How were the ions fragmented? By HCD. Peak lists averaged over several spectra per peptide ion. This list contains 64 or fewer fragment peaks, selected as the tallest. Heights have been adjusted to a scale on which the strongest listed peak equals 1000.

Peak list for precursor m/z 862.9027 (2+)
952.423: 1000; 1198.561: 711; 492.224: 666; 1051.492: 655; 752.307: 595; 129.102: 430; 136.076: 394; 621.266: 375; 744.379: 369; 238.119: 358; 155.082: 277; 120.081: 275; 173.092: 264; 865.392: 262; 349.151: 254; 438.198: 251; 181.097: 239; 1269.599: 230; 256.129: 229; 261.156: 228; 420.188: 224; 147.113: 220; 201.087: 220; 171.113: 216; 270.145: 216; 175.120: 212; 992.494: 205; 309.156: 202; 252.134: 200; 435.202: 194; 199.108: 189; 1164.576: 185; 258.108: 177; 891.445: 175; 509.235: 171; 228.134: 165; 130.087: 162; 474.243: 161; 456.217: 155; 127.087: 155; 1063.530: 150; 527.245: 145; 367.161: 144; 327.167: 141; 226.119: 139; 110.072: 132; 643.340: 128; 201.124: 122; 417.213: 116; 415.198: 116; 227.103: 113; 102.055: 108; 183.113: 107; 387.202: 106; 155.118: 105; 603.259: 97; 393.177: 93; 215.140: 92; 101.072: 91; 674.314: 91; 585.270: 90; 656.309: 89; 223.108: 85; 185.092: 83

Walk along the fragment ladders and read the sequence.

The neutral mass is 1723.791 Da for the 2+ precursor at m/z 862.9027.

The y ions, taken from the C-terminus, build up from water plus a proton (19.018):
y1 147.113: +128.095 = K
y2 261.156: +114.043 = N
y 435.202: +174.046 = possibly A + C, or S + S
y 492.224: +57.022 = G
y 621.266: +129.042 = E
y 752.307: +131.041 = M
y 865.392: +113.085 = L/I
y 952.423: +87.031 = S
y 1051.492: +99.069 = V
y 1198.561: +147.069 = F
y 1269.599: +71.038 = A
Between the last y ion and the whole peptide (MH+): 455.20 = a gap, left open

b ladder from the N-terminus, baseline proton = 1.007:
b2 201.087: +200.080 = possibly A + E, or C + P
b3 258.108: +57.021 = G
b 527.245: +269.137 = a gap, left open
b 674.314: +147.069 = F

b 258.108 plus y 1269.599 differs from the neutral mass plus two protons by 198.10 = possibly P + T

Sequence with mass gaps: <gap 200.080>G<gap 198.10>AFVSLMEG<gap 174.046>NK. Leu and Ile weigh the same, so both are written L.

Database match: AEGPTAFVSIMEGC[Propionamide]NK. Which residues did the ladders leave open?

200.080 = AE (calculated 200.080)
198.10 = PT (calculated 198.100)
174.046 = C[Propionamide] (calculated 174.046)
Its calculated mass is 1723.791 Da, and the precursor gives 1723.791.

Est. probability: 0.99
Peak annotations: 102.055 [E immonium], 120.081 [F immonium], 127.087 [internal GP-CO], 129.102 [y(1)-H2O], 130.087 [y(1)-NH3], 147.113 [y(1)], 155.082 [internal GP], 171.113 [internal PT-CO], 173.092 [a(2)], 181.097 [internal PT-H2O], 183.113 [internal SI-H2O], 199.108 [internal PT], 201.087 [b(2)], 201.124 [internal SI], 238.119 [internal GPT-H2O], 252.134 [internal PTA-H2O], 256.129 [internal GPT], 258.108 [b(3)], 261.156 [y(2)], 270.145 [internal PTA], 327.167 [internal GPTA], 417.213 [internal PTAF], 435.202 [y(3)], 438.198 [b(5)-H2O], 492.224 [y(4)], 509.235 [b(6)-H2O], 527.245 [b(6)], 603.259 [y(5)-H2O], 621.266 [y(5)], 656.309 [b(7)-H2O], 674.314 [b(7)], 752.307 [y(6)], 865.392 [y(7)], 952.423 [y(8)], 1051.492 [y(9)], 1198.561 [y(10)], 1269.599 [y(11)]